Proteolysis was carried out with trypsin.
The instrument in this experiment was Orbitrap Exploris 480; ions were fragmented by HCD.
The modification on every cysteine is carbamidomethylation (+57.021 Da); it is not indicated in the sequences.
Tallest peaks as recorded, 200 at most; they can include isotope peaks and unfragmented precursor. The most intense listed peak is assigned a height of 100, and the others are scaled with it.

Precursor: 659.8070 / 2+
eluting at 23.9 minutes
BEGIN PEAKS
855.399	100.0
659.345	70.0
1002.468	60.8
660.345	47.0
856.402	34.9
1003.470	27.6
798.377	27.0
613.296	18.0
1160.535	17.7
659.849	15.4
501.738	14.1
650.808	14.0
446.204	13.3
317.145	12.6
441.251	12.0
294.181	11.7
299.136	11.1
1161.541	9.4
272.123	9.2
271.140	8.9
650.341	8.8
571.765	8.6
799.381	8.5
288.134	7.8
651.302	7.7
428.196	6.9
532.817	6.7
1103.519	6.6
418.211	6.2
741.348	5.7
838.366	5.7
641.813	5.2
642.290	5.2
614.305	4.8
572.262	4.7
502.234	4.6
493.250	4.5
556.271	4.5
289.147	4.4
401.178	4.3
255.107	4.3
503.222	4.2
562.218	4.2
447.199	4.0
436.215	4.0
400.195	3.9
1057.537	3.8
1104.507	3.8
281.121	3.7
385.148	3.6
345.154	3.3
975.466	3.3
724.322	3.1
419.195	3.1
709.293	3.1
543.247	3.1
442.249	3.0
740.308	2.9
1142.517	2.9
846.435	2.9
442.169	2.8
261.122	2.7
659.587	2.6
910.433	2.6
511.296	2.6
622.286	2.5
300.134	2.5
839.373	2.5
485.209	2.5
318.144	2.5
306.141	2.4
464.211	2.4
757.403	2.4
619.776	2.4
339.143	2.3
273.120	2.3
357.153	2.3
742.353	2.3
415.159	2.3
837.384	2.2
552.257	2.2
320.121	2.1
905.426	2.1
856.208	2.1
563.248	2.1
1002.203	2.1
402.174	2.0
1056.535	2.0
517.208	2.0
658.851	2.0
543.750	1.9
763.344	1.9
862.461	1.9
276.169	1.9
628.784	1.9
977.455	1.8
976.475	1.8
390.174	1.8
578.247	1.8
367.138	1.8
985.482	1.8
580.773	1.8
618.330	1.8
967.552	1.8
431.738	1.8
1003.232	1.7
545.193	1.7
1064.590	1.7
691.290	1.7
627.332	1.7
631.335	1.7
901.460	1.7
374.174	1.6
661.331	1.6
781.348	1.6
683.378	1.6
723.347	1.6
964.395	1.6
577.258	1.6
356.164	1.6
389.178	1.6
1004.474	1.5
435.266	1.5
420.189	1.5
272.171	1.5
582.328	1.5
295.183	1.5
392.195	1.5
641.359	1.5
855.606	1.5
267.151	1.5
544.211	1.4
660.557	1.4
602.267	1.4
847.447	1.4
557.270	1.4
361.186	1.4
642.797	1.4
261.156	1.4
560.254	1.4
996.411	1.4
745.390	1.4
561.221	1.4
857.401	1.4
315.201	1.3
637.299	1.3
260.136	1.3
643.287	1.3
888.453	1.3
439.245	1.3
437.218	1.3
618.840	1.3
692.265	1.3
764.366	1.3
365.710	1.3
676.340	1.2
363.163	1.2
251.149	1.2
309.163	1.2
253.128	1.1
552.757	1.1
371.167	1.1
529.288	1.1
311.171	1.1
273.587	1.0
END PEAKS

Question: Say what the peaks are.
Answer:
294.181	y(2) +FK
441.251	y(3) +F
556.271	y(4) +D
613.296	y(5) +G
741.348	y(6) +Q
798.377	y(7) +G
855.399	y(8) +G
428.196	y(8)²⁺
1002.468	y(9) +F
501.738	y(9)²⁺
1103.519	y(10) +T
552.257	y(10)²⁺
1160.535	y(11) +G
580.773	y(11)²⁺
317.145	b(4)
464.211	b(5) +F
578.247	b(7) +GG
763.344	b(9) +QG
276.169	y(2)-H2O
723.347	y(6)-H2O
724.322	y(6)-NH3
781.348	y(7)-NH3
837.384	y(8)-H2O
838.366	y(8)-NH3
419.195	y(8)-H2O²⁺
543.247	y(10)-H2O²⁺
1142.517	y(11)-H2O
571.765	y(11)-H2O²⁺
622.286	y(12)-H2O²⁺
299.136	b(4)-H2O
446.204	b(5)-H2O
503.222	b(6)-H2O
560.254	b(7)-H2O
289.147	a(4)
436.215	a(5)
650.808	prec-H2O²⁺
651.302	prec-NH3²⁺
320.121	internal-GDF
363.163	internal-GTFG
390.174	internal-FGGQ
295.183	y(2) 13C
437.218	a(5) 13C
543.750	y(10)-H2O²⁺ 13C
552.757	y(10)²⁺ 13C
557.270	y(4) 13C
572.262	y(11)-H2O²⁺ 13C
614.305	y(5) 13C
742.353	y(6) 13C
799.381	y(7) 13C
839.373	y(8)-NH3 13C
856.402	y(8) 13C
857.401	y(8) 13C2
1003.470	y(9) 13C
1004.474	y(9) 13C2
1161.541	y(11) 13C

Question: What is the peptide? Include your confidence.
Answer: GTGTFGGQGDFFK [almost certain, 99%]

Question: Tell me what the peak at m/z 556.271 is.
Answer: Ion: y(4). m/z: 556.271. Corresponds to the last 4 residues (DFFK), charge 1+.

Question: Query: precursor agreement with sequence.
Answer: Using the theoretical m/z of 659.8068, one obtains an error of +0.4 ppm.

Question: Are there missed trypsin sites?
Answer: No missed cleavages.

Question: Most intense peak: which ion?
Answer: That's y(8) at m/z 855.399, in other words the last 8 residues (GGQGDFFK), charge 1+.